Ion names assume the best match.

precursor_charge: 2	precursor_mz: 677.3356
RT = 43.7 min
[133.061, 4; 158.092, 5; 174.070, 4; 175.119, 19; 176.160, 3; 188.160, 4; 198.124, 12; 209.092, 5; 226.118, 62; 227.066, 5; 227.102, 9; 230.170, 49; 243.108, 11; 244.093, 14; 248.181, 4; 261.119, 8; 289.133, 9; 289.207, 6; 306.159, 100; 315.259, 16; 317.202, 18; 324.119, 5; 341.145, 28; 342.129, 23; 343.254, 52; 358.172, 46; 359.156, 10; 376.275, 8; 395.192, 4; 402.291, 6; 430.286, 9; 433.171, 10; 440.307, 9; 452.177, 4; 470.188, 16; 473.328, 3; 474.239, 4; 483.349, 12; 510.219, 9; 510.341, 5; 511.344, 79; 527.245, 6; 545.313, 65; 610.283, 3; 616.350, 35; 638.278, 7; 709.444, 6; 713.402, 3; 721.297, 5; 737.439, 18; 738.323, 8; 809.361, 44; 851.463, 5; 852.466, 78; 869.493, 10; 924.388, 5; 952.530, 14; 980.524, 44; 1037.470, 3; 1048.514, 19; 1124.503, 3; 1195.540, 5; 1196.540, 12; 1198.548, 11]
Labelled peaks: y1-NH3 (158.09), y1 (175.12), cleaved tag (230.17), y2-NH3 (289.13), a1 (289.21), y2 (306.16), b1 (317.20), a2 (402.29), b2 (430.29), internal PYGD (433.17), b3 (545.31), b4 (616.35), b5 (713.40), y6-NH3 (721.30), y6 (738.32), y7 (809.36), y8 (924.39), y9 (1037.47), b8 (1048.51)
Assignment: (tmt)-SIDAPYGDMR (almost certain, 99%)
Mods: a TMT 6/10/11-plex tag on the N-terminus
Molecular formula: C55[13C]4H93N14[15N]O19S
Precursor error: -2.3 ppm
Bonds covered: 7 of 9
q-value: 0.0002
Source protein: Insulin receptor substrate 53 kDa, isoform A (IRSp53, Q8IQE6)
Organism: Drosophila melanogaster
Precursor neutral mass: 1352.657 Da

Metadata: Sample species: Drosophila melanogaster. Recorded for this sample: run type: fraction series; strain: w1118; material: thorax (skeletal muscle), male; mixed conditions: age 1 week and 8 weeks; fraction: 9. Peptides were produced with trypsin as the protease. Acquisition: HCD on Orbitrap Fusion.